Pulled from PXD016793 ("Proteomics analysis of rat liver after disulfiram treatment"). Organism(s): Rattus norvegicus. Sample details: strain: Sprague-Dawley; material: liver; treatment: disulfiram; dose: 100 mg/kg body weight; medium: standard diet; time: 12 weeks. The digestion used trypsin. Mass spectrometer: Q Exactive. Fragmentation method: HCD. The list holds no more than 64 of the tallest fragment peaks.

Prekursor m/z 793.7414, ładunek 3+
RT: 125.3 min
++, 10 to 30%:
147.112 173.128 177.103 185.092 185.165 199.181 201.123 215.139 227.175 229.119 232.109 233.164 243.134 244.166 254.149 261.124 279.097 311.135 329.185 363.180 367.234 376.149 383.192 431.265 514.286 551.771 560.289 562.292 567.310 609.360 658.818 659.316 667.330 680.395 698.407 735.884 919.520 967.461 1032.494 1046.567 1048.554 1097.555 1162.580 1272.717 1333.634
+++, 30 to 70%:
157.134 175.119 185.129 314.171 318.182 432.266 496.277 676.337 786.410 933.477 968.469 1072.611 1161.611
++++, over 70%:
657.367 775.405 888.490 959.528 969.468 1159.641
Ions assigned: 175.119 -> y1 +R | 657.367 -> y6 | 329.185 -> y6²⁺ | 786.410 -> y7 +E | 933.477 -> y8 +F | 1046.567 -> y9 +I | 1161.611 -> y10 +D | 560.289 -> b9²⁺ | 1333.634 -> b11 +VD | 667.330 -> b11²⁺ | 735.884 -> y13-H2O²⁺ | 551.771 -> b9-NH3²⁺ | 658.818 -> b11-NH3²⁺ | 659.316 -> b11-NH3²⁺+i
Peptide: QLVHHFEIDVDIFEPQGISR
Confidence: high
Formula: C108H163N29O32 | Error: +0.2 ppm | Bonds covered: 7 of 19 | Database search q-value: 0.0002 | Observed mass: 2378.202 Da | Stretches of unproven order: Q1-D9, P15-S19